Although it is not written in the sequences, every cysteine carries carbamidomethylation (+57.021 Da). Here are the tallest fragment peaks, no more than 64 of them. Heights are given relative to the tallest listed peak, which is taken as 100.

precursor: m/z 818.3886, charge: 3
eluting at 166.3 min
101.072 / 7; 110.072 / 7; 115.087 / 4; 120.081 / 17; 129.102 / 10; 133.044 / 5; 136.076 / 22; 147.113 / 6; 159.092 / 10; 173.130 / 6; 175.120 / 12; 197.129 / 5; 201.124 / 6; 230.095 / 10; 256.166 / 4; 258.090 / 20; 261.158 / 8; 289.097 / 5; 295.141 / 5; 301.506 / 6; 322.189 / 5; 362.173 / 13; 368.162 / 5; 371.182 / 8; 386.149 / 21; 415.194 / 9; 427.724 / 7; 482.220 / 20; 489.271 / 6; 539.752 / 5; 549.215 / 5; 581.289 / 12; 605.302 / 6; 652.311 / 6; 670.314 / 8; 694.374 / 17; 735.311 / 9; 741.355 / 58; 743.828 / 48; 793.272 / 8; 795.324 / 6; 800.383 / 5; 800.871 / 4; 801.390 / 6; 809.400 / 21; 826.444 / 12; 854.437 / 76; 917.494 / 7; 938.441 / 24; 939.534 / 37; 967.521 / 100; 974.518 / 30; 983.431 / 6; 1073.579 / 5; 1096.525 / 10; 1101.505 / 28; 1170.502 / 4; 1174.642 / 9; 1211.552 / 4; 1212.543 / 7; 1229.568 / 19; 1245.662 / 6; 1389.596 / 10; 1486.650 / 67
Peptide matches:
1. REEPGTALLPCQYEDLVCFR [99%]
Modified residues: only the fixed ones
Calculated mass: 2452.1515 Da
Precursor mass error: -3.1 ppm
Explained intensity: 78%
Bonds covered: 15 of 19
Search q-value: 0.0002
Observed mass: 2452.144 Da
Order not shown by the fragments: R1-E3, P4-T6
Fragment matches:
175.120 y1+
322.189 y2+
482.220 y3+
581.289 y4+
694.374 y5+
809.400 y6+
938.441 y7+
1101.505 y8+
1229.568 y9+
1389.596 y10+
1486.650 y11+
743.828 y11++
415.194 b3+
670.314 b6+
741.355 b7+
371.182 b7++
854.437 b8+
427.724 b8++
967.521 b9+
1211.552 y9-H2O+
1212.543 y9-NH3+
735.311 y11-NH3++
652.311 b6-H2O+
362.173 b7-H2O++
826.444 a8+
939.534 a9+
230.095 int PC-CO
258.090 int PC
289.097 int CQ
386.149 int PCQ
549.215 int PCQY
101.072 imm. Q
120.081 imm. F
133.044 imm. C(cam)
136.076 imm. Y

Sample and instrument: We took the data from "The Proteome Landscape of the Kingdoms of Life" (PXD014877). The sample: organism: Gallus gallus; fraction: high-pH fraction 7. Cleaved with trypsin. MS instrument: Q Exactive | fragmentation: HCD.